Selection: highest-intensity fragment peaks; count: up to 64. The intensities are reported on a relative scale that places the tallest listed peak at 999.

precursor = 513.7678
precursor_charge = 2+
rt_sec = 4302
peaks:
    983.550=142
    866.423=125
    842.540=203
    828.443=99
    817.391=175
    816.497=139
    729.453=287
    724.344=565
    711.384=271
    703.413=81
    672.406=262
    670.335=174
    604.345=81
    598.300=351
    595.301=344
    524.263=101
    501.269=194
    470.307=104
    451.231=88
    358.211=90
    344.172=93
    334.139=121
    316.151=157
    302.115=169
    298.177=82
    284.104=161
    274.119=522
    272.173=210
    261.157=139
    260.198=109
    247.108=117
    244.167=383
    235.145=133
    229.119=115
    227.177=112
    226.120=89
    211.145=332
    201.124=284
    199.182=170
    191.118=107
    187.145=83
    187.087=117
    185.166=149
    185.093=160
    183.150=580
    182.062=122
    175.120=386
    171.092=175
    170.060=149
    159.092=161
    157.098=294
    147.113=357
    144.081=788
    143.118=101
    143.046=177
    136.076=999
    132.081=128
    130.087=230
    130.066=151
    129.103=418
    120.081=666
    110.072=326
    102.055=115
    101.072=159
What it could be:
  DSLHAEVQK: long shot
Fragment ions: 101.072 (imm Q); 102.055 (imm E); 110.072 (imm H); 129.103 (y1-H2O); 130.087 (y1-NH3); 147.113 (y1); 316.151 (b3); 711.384 (y6)

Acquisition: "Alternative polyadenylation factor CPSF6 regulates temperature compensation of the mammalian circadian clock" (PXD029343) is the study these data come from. Species of origin: Homo sapiens. Sample details: strain: U-2 OS; material: cells. Protein cleavage by trypsin. Instrument and fragmentation method: Q Exactive HF, HCD.